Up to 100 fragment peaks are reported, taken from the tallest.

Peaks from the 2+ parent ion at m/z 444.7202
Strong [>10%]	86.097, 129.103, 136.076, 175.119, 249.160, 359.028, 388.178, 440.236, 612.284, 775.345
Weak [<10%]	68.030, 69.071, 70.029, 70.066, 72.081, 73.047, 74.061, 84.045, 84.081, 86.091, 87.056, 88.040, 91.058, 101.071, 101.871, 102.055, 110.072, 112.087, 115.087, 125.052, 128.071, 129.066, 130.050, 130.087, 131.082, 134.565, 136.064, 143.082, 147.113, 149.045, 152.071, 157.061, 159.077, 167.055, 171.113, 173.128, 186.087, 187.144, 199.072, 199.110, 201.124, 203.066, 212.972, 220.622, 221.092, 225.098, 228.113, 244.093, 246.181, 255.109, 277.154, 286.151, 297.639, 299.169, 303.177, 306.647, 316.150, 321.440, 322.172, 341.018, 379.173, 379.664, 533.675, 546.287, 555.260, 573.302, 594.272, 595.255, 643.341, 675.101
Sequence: IYGDHQR [confident]
PTMs: none
Calculated monoisotopic mass: 887.4250 Da
Cleavages seen: 6 of 6
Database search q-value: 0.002
Peaks accounted for: 84.045 immonium Q-NH3, 86.097 immonium L/I, 88.040 immonium D, 101.071 immonium Q, 110.072 immonium H, 112.087 immonium R-NH3, 136.076 immonium Y, 175.119 y1, 221.092 internal YG, 249.160 a2, 277.154 b2, 286.151 y2-NH3, 297.639 y5-H2O²⁺, 303.177 y2, 306.647 y5²⁺, 379.173 y6-H2O²⁺, 379.664 y6-NH3²⁺, 388.178 y6²⁺, 440.236 y3, 555.260 y4, 594.272 y5-H2O, 595.255 y5-NH3, 612.284 y5, 775.345 y6

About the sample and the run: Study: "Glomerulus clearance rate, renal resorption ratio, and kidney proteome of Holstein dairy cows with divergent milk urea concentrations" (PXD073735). The specimen is from Bos taurus. The enzyme used for digestion was trypsin. Spectra from Q Exactive HF.